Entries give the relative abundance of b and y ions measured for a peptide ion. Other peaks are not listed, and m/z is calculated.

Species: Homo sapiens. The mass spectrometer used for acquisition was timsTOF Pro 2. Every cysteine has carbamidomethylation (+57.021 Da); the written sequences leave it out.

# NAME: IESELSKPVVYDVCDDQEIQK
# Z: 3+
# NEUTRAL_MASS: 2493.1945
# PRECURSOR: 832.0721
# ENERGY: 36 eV
243.134 <56> b2, 330.166 <24> b3, 388.255 <53> y3, 459.209 <69> b4, 518.224 <83> y8(2+), 567.758 <33> y9(2+), 572.293 <44> b5, 645.357 <71> y5
659.325 <75> b6, 680.853 <100> b12(2+), 706.804 <98> y11(2+), 760.384 <51> y6, 787.420 <78> b7, 854.398 <31> y14(2+), 875.411 <65> y7, 918.446 <47> y15(2+)
961.962 <67> y16(2+), 983.541 <33> b9, 1018.504 <37> y17(2+), 1035.441 <47> y8, 1082.609 <40> b10, 1083.025 <38> y18(2+), 1126.541 <56> y19(2+), 1134.510 <54> y9
1191.062 <36> y20(2+), 1249.536 <37> y10, 1360.699 <46> b12, 1459.768 <17> b13
//

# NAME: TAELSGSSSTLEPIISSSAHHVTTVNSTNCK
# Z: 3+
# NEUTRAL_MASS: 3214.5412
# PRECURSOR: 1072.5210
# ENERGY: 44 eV
302.135 <32> b3, 415.219 <51> b4, 502.251 <45> b5, 559.272 <53> b6, 630.804 <66> y11(2+), 646.304 <65> b7, 733.336 <49> b8, 822.377 <60> y7
865.400 <45> y16(2+), 921.416 <65> b10, 1027.010 <74> y19(2+), 1091.531 <17> y20(2+), 1148.073 <47> y21(2+), 1163.543 <58> b12, 1242.113 <55> y23(2+), 1285.629 <68> y24(2+)
1357.656 <52> y26(2+), 1401.172 <100> y27(2+)
//

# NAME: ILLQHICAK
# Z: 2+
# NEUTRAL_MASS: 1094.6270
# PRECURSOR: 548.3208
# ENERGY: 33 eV
378.181 <69> y3, 491.265 <75> y4, 605.377 <59> b5, 628.324 <73> y5, 718.461 <42> b6, 756.382 <100> y6, 869.466 <45> y7, 878.492 <56> b7
949.529 <39> b8, 982.550 <65> y8
//

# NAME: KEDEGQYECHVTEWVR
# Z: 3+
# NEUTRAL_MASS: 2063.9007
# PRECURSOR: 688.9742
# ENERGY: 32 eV
543.761 <74> y8(2+), 589.309 <53> y4, 687.294 <70> b6, 688.283 <97> b11(2+), 689.814 <7> y10(2+), 690.357 <79> y5, 738.807 <70> b12(2+), 782.354 <85> y12(2+)
789.425 <89> y6, 850.358 <70> b7, 904.389 <100> y14(2+), 968.910 <70> y15(2+)
//

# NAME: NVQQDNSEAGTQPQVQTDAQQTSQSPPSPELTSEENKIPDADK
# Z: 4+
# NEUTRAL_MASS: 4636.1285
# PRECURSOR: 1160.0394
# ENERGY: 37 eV
470.236 <60> b4, 545.257 <75> y5, 579.786 <58> y10(2+), 623.302 <100> y11(2+), 673.825 <38> y12(2+), 699.306 <38> b6, 730.367 <95> y13(2+), 915.380 <38> b8
983.984 <86> y18(2+), 986.417 <86> b9, 1027.500 <78> y19(2+), 1135.045 <83> y21(2+), 1144.487 <54> b11, 1249.598 <40> y23(2+), 1272.545 <64> b12, 1313.628 <38> y24(2+)
//

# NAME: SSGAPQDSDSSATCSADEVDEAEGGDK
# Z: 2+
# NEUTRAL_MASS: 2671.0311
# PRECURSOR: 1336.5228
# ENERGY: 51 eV
576.262 <80> y6, 643.268 <94> b7, 845.327 <37> b9, 1090.428 <55> b12, 1163.470 <50> y11, 1191.476 <100> b13, 1321.539 <8> y13
//